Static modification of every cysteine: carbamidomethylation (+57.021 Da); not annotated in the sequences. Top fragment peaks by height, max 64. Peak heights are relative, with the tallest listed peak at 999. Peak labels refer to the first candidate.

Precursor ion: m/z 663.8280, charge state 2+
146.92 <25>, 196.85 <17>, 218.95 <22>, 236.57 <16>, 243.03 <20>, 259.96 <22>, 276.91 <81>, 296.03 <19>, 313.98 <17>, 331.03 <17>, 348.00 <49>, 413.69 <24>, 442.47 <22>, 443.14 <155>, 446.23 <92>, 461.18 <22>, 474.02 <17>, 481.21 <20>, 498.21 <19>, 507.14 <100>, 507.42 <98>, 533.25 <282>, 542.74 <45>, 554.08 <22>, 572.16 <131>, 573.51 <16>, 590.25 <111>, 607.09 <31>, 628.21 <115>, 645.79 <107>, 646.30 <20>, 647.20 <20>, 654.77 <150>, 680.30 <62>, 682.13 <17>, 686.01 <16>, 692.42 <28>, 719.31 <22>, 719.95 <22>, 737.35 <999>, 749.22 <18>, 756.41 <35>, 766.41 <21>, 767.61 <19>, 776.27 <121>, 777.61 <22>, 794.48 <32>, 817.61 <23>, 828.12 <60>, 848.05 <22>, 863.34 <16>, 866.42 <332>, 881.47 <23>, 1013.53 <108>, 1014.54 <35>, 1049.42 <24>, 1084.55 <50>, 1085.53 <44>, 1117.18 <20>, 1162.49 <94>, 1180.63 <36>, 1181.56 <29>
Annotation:
443.14: b4-H2O
446.23: y4
461.18: b4
507.14: y9^2
533.25: y5
542.74: y10^2
572.16: b5-H2O
590.25: b5
654.77: p-H2O^2
680.30: y6
719.31: y7-H2O
737.35: y7
766.41: a7
776.27: b7-H2O
794.48: b7
863.34: b8-H2O
866.42: y8
881.47: b8
1013.53: y9
1014.54: y9 iso1
1049.42: b10-H2O
1084.55: y10
1162.49: b11-H2O
Leading candidate: ELAFEGFSDALK (prob. 99%)
Modified residues: none; Error: -6.7 ppm; Intensity explained: 71%; Bond coverage: 7 of 11; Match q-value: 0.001; Measured neutral mass: 1325.641 Da; Order taken from the database: E1-L2, D9-K12

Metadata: The sample material stems from Desulfobacula toluolica Tol2. The peptides come from proteins digested with trypsin. The experiment used Bruker Daltonics amaZon series as its mass spectrometer. Expect fragment mass errors of up to 0.5 m/z.